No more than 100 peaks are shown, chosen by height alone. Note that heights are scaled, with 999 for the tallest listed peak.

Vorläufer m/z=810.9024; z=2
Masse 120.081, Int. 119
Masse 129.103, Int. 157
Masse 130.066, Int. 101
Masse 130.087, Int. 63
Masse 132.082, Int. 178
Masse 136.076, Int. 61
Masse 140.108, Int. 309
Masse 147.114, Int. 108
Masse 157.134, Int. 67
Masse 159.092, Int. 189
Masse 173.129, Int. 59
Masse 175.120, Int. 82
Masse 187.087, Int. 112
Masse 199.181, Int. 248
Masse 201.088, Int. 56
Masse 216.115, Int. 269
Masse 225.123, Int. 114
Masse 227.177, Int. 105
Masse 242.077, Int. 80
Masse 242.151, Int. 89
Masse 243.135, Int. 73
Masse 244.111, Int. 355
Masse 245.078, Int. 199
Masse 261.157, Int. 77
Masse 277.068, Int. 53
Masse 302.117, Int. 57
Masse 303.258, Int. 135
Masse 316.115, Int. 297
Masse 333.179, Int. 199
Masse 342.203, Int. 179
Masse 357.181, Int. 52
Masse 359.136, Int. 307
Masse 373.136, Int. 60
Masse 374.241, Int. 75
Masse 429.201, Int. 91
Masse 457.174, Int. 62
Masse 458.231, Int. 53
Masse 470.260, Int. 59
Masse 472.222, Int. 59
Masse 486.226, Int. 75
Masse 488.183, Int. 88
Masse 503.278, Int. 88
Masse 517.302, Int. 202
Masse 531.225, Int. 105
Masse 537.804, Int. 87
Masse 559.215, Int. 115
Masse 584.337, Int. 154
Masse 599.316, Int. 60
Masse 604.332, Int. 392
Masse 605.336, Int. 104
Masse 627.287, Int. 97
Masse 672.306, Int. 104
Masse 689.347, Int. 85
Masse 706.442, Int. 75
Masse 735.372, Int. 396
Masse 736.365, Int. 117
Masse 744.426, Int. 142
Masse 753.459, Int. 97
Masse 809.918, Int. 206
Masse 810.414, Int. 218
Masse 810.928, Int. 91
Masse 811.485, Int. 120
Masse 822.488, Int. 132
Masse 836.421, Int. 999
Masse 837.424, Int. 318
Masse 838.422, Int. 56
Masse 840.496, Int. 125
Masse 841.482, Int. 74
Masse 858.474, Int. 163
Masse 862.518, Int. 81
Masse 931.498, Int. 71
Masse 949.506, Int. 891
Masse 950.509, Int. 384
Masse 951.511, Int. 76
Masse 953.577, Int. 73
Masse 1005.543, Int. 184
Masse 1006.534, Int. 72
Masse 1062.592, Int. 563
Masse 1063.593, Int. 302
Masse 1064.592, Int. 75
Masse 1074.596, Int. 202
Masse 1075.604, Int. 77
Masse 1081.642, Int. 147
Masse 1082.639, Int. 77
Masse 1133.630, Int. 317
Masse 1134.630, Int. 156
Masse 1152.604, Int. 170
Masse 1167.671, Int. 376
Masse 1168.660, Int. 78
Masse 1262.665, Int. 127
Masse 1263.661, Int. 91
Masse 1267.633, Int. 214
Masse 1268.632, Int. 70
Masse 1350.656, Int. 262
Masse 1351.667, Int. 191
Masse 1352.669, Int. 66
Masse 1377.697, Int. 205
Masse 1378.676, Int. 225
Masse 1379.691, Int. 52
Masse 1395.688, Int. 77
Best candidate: GWDEALLTMSK(prop)GEK
Conf.: 0.90
Also possible: none in contention
PTMs: propionylation on K11
Elemental formula: C71H113N17O24S
Monoisotopic mass: 1619.7865 Da
Precursor mass error: +2.3 ppm
Share of listed intensity explained: 56%
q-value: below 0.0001
Protein match: Peptidyl-prolyl cis-trans isomerase FKBP3 (FKBP3, Q00688)
Position in protein: 174-187
Organism: Homo sapiens
Observed mass: 1619.790 Da
Order not shown by the fragments: G1-W2, G12-E13
Matched peaks:
147.11 → y1
333.18 → y3
517.30 → y4
604.33 → y5
735.37 → y6
836.42 → y7
949.51 → y8
1062.59 → y9
1133.63 → y10
1262.67 → y11
1377.70 → y12
689.35 → y12^2
244.11 → b2
359.14 → b3
488.18 → b4
559.22 → b5
672.31 → b6
129.10 → y1-H2O
130.09 → y1-NH3
931.50 → y8-H2O
216.12 → a2
531.23 → a5
199.18 → int. LL-CO
201.09 → int. EA
227.18 → int. LL
242.15 → int. K(prop)G
245.08 → int. DE
302.12 → int. WD
316.12 → int. DEA
429.20 → int. DEAL
159.09 → Imm-W
605.34 → y5 isotope
837.42 → y7 isotope
838.42 → y7 2nd isotope
950.51 → y8 isotope
951.51 → y8 2nd isotope
1063.59 → y9 isotope
1064.59 → y9 2nd isotope
1134.63 → y10 isotope
1263.66 → y11 isotope

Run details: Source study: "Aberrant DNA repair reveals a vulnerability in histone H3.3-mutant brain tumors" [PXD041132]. Biological source: Homo sapiens. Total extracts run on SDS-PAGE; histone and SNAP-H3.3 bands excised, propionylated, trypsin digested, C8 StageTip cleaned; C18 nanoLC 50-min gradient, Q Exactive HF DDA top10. Recorded for this sample: strain: U2OS; material: cells (histone gel bands from total extract). Digest: trypsin. These are HCD spectra acquired on Q Exactive HF.